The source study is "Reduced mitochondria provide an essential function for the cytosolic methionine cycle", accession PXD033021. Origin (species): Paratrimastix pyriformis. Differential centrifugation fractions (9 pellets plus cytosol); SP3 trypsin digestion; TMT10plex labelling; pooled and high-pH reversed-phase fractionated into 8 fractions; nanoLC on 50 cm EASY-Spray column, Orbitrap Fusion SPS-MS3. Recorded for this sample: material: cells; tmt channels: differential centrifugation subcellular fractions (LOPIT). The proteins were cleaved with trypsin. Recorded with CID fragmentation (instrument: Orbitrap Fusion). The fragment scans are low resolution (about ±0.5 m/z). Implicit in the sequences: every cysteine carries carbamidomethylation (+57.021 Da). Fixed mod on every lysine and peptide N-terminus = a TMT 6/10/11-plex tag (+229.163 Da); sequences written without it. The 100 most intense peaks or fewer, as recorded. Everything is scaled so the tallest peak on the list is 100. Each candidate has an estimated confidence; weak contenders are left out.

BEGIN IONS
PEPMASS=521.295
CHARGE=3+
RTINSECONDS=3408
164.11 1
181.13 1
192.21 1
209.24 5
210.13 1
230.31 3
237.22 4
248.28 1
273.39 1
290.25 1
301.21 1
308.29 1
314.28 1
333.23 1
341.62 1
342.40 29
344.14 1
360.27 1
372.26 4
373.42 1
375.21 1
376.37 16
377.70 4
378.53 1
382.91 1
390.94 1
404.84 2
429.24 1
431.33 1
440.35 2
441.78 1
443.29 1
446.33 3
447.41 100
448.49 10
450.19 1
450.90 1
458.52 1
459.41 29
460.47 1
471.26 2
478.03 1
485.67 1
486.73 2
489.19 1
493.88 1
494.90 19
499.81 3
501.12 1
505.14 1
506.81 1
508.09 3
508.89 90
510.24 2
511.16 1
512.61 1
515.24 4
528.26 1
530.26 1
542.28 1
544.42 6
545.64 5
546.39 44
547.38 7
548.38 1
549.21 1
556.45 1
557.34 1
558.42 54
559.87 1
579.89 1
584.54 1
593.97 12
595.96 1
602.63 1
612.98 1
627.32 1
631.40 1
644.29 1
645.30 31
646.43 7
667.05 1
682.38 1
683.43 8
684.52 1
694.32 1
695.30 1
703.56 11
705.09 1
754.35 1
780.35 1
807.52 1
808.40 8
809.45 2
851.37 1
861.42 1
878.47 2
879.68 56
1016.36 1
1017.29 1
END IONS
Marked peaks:
376.37: y1 +K
447.41: y2 +A
546.39: y3 +V
683.43: y4 +H
342.40: y4²⁺
377.70: y5²⁺ +A
459.41: y6²⁺ +Y
372.26: b2 +AA
645.30: b5 +GTD
808.40: b6 +Y
440.35: b7²⁺ +A
508.89: b8²⁺ +H
558.42: b9²⁺ +V
593.97: b10²⁺ +A
499.81: b8-H2O²⁺
373.42: b2 13C
448.49: y2 13C
547.38: y3 13C
646.43: b5 13C
684.52: y4 13C
809.45: b6 13C
Top candidate: AAGTDYAHVAK [confident]
Mods: only the fixed ones; Chemical formula: C64[13C]8H114N16[15N]2O20; Theoretical neutral mass: 1560.8666 Da; Share of listed intensity explained: 73%; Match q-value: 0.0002; From protein: RidA family protein (PAPYR_7862, A0ABQ8UC34); Residues: 59-69; Protein's organism: Paratrimastix pyriformis; Neutral mass: 1560.863 Da; Order not shown by the fragments: A1-A2, G3-D5